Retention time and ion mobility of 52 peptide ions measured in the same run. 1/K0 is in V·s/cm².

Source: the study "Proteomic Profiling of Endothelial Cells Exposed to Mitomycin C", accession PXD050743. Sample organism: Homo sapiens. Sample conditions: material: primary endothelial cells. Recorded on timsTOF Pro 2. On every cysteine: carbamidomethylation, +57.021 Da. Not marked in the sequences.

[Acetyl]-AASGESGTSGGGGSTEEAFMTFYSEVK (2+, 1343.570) RT 55.7 min; 1/K0 = 1.317
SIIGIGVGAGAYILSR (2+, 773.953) RT 55.6 min; 1/K0 = 1.145
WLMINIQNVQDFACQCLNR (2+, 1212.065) RT 60.5 min; 1/K0 = 1.278
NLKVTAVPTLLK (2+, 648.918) RT 36.3 min; 1/K0 = 0.983
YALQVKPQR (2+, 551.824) RT 13.3 min; 1/K0 = 0.907
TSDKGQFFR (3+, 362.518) RT 12.1 min; 1/K0 = 0.731
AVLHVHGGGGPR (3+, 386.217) RT 7.4 min; 1/K0 = 0.786
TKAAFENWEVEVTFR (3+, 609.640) RT 45.6 min; 1/K0 = 0.830
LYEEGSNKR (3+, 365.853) RT 5.9 min; 1/K0 = 0.698
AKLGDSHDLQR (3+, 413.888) RT 7.5 min; 1/K0 = 0.732
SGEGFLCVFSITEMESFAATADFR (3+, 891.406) RT 63.4 min; 1/K0 = 1.100
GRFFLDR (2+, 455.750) RT 21.7 min; 1/K0 = 0.804
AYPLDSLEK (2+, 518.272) RT 26.0 min; 1/K0 = 0.837
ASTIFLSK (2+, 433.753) RT 22.9 min; 1/K0 = 0.751
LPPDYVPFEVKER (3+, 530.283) RT 35.4 min; 1/K0 = 0.792
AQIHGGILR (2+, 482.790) RT 12.9 min; 1/K0 = 0.843
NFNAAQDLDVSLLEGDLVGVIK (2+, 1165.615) RT 61.8 min; 1/K0 = 1.282
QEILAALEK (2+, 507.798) RT 32.0 min; 1/K0 = 0.864
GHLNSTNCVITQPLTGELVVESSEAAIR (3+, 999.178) RT 50.2 min; 1/K0 = 1.032
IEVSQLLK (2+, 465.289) RT 34.7 min; 1/K0 = 0.812
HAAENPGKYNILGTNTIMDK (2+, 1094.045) RT 28.9 min; 1/K0 = 1.223
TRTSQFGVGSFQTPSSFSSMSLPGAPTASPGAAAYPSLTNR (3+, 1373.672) RT 63.0 min; 1/K0 = 1.233
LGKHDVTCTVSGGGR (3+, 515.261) RT 8.1 min; 1/K0 = 0.757
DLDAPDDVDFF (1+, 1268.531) RT 55.2 min; 1/K0 = 1.535
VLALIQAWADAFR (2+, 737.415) RT 63.0 min; 1/K0 = 1.066
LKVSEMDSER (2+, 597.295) RT 11.2 min; 1/K0 = 0.893
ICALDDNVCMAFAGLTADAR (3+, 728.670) RT 55.2 min; 1/K0 = 0.989
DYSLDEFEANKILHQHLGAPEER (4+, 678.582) RT 42.0 min; 1/K0 = 0.858
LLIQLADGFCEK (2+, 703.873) RT 49.3 min; 1/K0 = 0.981
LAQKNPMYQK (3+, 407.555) RT 8.7 min; 1/K0 = 0.778
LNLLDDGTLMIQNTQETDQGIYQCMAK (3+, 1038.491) RT 56.7 min; 1/K0 = 1.050
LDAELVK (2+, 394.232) RT 17.9 min; 1/K0 = 0.742
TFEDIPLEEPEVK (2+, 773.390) RT 39.5 min; 1/K0 = 1.026
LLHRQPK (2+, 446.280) RT 5.2 min; 1/K0 = 0.807
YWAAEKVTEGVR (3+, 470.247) RT 21.3 min; 1/K0 = 0.769
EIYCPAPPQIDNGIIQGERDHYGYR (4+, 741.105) RT 36.4 min; 1/K0 = 0.969
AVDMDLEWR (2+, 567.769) RT 35.7 min; 1/K0 = 0.877
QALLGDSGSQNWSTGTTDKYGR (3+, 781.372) RT 25.2 min; 1/K0 = 0.942
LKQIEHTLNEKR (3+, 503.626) RT 8.0 min; 1/K0 = 0.788
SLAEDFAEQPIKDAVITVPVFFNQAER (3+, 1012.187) RT 60.7 min; 1/K0 = 1.153
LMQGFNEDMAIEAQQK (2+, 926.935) RT 33.8 min; 1/K0 = 1.109
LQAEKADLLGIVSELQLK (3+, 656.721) RT 58.3 min; 1/K0 = 0.955
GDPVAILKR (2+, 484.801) RT 19.7 min; 1/K0 = 0.840
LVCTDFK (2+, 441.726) RT 20.5 min; 1/K0 = 0.784
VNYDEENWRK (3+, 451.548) RT 12.1 min; 1/K0 = 0.743
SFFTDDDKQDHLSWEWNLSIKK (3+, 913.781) RT 48.2 min; 1/K0 = 1.036
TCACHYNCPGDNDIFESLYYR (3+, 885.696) RT 43.0 min; 1/K0 = 0.949
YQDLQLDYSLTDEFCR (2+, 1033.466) RT 49.6 min; 1/K0 = 1.172
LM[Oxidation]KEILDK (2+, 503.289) RT 10.7 min; 1/K0 = 0.854
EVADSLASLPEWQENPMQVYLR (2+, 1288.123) RT 59.6 min; 1/K0 = 1.327
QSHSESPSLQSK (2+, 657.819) RT 6.7 min; 1/K0 = 0.924
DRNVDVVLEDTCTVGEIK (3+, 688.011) RT 36.2 min; 1/K0 = 0.929